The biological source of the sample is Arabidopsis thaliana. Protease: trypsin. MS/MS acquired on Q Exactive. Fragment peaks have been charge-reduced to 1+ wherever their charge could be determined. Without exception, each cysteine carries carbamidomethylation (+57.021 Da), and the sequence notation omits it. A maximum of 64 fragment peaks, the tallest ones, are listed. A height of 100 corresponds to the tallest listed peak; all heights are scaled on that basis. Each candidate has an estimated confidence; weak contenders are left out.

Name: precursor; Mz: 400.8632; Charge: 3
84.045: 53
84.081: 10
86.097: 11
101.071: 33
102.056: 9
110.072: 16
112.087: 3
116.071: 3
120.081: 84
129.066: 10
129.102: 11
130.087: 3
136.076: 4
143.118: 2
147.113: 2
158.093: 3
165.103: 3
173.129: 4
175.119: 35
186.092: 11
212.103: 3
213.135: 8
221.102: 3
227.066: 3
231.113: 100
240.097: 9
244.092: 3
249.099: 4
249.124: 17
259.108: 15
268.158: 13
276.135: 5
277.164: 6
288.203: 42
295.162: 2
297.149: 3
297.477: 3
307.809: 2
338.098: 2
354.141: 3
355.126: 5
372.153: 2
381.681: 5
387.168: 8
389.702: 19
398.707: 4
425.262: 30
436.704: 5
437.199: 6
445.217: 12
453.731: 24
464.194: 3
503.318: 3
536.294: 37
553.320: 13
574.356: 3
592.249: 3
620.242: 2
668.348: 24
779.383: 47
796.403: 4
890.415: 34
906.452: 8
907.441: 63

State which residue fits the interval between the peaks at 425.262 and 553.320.
The gap equals 128.058 and corresponds to glutamine (Q), which has a residue mass of 128.059.

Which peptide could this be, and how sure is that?
EFQQDQHLR [0.99]

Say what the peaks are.
175.119: y1+ | 288.203: y2+ | 425.262: y3+ | 213.135: y3++ | 553.320: y4+ | 277.164: y4++ | 668.348: y5+ | 796.403: y6+ | 398.707: y6++ | 158.093: y1-NH3+ | 536.294: y4-NH3+ | 779.383: y6-NH3+ | 389.702: y6-H2O++ | 906.452: y7-H2O+ | 907.441: y7-NH3+ | 453.731: y7-H2O++ | 259.108: b2-H2O+ | 387.168: b3-H2O+ | 102.056: a1+ | 249.124: a2+ | 244.092: int(QD) | 276.135: int(FQ) | 372.153: int(QQD) | 84.045: imm(E-H2O) | 86.097: imm(L/I) | 101.071: imm(Q) | 110.072: imm(H) | 112.087: imm(R-NH3) | 120.081: imm(F)

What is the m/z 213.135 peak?
Assignment for m/z 213.135: y3++, i.e. the last 3 residues (HLR), charge 2+.

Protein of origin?
2S seed storage protein 4 (AT2S4, P15460), residues 48 to 56.

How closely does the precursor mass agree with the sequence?
By calculation the m/z is 400.8634, which means an error of -0.5 ppm.